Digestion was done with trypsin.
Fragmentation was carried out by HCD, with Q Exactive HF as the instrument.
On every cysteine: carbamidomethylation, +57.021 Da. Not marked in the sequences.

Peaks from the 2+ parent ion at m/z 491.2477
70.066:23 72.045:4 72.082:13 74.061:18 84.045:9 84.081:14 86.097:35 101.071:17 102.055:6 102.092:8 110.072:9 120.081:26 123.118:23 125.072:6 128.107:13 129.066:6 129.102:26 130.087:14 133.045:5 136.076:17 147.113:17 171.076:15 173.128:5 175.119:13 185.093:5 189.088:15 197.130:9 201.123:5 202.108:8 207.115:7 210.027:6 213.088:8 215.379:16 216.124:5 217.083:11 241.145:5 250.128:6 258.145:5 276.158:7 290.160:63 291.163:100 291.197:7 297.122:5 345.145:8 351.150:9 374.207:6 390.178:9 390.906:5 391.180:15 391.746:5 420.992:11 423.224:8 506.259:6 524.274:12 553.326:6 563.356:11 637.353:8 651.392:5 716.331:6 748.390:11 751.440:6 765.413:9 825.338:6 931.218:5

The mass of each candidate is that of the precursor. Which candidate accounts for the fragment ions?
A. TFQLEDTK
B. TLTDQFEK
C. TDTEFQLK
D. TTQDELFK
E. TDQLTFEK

The answer is E. Count the b and y ions that match: 1 for A, 3 for B, 3 for C, 1 for D and 8 for E.

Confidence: very high
Assignments: y1 +K (147.113); y2 +E (276.158); y3 +F (423.224); y4 +T (524.274); y5 +L (637.353); y6 +Q (765.413); b2 +TD (217.083); b3 +Q (345.145); y1-H2O (129.102); y1-NH3 (130.087); y2-H2O (258.145); y4-H2O (506.259); y6-NH3 (748.390); y6-H2O^2+ (374.207); a1 (74.061); a2 (189.088); imm. E-H2O (84.045); imm. K-NH3 (84.081); imm. L/I (86.097); imm. Q (101.071); imm. E (102.055); imm. F (120.081)